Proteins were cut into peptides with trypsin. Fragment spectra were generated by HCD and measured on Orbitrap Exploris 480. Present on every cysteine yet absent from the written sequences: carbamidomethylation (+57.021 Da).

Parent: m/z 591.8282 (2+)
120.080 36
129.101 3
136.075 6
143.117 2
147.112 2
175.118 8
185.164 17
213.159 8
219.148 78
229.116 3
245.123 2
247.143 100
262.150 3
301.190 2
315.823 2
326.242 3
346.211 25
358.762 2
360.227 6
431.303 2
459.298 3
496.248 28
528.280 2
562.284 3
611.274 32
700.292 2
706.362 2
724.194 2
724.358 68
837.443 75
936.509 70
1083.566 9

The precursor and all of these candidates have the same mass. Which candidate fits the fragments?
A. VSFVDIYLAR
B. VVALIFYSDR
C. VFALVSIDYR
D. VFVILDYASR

D
Ion types: b and y; matched: 2 for A, 2 for B, 4 for C and 10 for D.

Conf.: 99%
Identified fragments: 120.080 imm(F) | 136.075 imm(Y) | 175.118 y1 | 185.164 int. VI-CO | 213.159 int. VI | 219.148 a2 | 229.116 int. LD | 245.123 y2-NH3 | 247.143 b2 | 262.150 y2 | 326.242 int. VIL | 346.211 b3 | 360.227 int. FVI | 459.298 b4 | 496.248 y4 | 611.274 y5 | 724.358 y6 | 837.443 y7 | 936.509 y8